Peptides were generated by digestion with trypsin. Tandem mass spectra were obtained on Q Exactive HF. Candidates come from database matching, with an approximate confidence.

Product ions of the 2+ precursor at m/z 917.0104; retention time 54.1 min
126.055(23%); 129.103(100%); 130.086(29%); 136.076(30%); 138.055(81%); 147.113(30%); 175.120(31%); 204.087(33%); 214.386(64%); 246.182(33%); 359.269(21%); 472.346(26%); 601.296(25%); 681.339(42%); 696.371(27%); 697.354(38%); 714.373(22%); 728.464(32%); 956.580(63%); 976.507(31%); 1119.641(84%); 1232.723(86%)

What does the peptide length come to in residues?
16 residues long.

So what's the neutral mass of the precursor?
M = (m/z − 1.00728) × 2 = 1832.006 Da.

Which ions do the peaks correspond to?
[(129.103, "y1-H2O"), (130.086, "y1-NH3"), (136.076, "imm(Y)"), (147.113, "y1"), (246.182, "y2"), (359.269, "y3"), (472.346, "y4"), (601.296, "b5"), (681.339, "b12++"), (696.371, "b6-H2O"), (697.354, "b6-NH3"), (714.373, "b6"), (728.464, "y7"), (956.580, "y9"), (976.507, "b8"), (1119.641, "y10"), (1232.723, "y11")]

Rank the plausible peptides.
  DKDNKLYVEGAQIIVK - 99%